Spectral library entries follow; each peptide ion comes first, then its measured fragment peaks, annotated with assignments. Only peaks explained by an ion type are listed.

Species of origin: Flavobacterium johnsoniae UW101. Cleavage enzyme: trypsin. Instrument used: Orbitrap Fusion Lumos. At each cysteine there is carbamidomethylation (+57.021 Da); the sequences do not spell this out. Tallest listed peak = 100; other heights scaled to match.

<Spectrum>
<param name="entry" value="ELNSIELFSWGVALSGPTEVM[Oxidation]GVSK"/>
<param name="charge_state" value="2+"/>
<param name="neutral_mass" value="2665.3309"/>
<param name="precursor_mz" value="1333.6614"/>
<moz>202.08 234.14 243.13 297.15 312.15 315.17 330.16 339.16 390.20 390.23 426.20 444.21 473.27 529.29 537.27 539.28 557.29 572.34 636.34 668.32 686.33 765.38 782.39 899.48 946.48 956.50 963.49 1020.50 1043.53 1107.53 1156.61 1220.61 1227.65 1291.64 1383.74 1447.74 1656.85 1657.84 1720.84</moz>
<intensity>21 68 65 36 24 28 33 37 22 52 96 99 62 37 82 73 43 23 58 68 46 25 31 49 23 100 35 75 92 92 46 53 99 71 89 52 30 37 35</intensity>
<label>"internal-NS" "y2+" "b2+" "internal-LNS-H2O" "internal-SIE-H2O" "internal-LNS" "internal-SIE" "b3-H2O+" "internal-ELF" "y4+" "b4-H2O+" "b4+" "y5-CH4SO+" "a5+" "y5+" "b5-H2O+" "b5+" "y6-CH4SO+" "y6+" "b6-H2O+" "b6+" "y7+" "b7-NH3+" "y9-CH4SO+" "b8+" "y10-CH4SO+" "y9+" "y10+" "y11-CH4SO+" "y11+" "y12-CH4SO+" "y12+" "y13-CH4SO+" "y13+" "y15-CH4SO+" "y15+" "y17-CH4SO+" "y17-CH4SO+ iso1" "y17+"</label>
</Spectrum>
Match confidence: very high, 98%

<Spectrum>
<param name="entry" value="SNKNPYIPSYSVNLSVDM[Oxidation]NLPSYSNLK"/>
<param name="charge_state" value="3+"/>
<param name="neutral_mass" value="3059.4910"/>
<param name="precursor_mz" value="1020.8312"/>
<moz>157.10 167.08 185.09 200.14 202.08 228.13 233.13 260.20 261.12 263.07 297.15 301.15 315.16 330.14 330.18 348.15 374.21 374.24 375.16 377.11 426.21 427.19 435.18 444.22 461.27 488.25 490.19 534.25 549.23 624.33 648.29 662.31 687.31 704.33 711.36 789.42 790.41 791.39 799.40 800.39 808.41 817.42 921.50 1035.54 1118.58 1182.57 1233.60 1297.60 1332.67 1333.67 1419.70 1483.70</moz>
<intensity>4 5 8 6 5 6 10 6 14 6 5 4 4 12 5 9 7 7 12 9 4 7 13 22 19 8 5 5 6 9 11 13 4 5 8 4 9 10 6 17 100 31 10 9 6 4 14 11 5 5 10 7</intensity>
<label>"internal-PS-CO" "internal-PS-H2O" "internal-PS" "internal-NL-CO" "b2+" "internal-NL" "internal-PY-CO" "y2+" "internal-PY" "internal-DM[Oxidation]" "internal-NLS-H2O" "internal-SVN" "internal-NLS" "internal-PSY-H2O" "b3+" "internal-PSY" "internal-PYI" "y3+" "internal-NPY" "internal-DM[Oxidation]N" "b4-H2O+" "b4-NH3+" "internal-PSYS" "b4+" "y4+" "internal-NPYI" "internal-DM[Oxidation]NL" "internal-PSYSV" "internal-PSYSN" "y5+" "internal-PSYSVN" "internal-PSYSNL" "b6-NH3+" "b6+" "y6+" "a7+" "y7-H2O+" "y7-NH3+" "b7-H2O+" "b7-NH3+" "y7+" "b7+" "y8+" "y9+" "y10-CH4SO+" "y10+" "y11-CH4SO+" "y11+" "y12-CH4SO+" "y12-CH4SO+ iso1" "y13-CH4SO+" "y13+"</label>
</Spectrum>
Match confidence: very high, 99%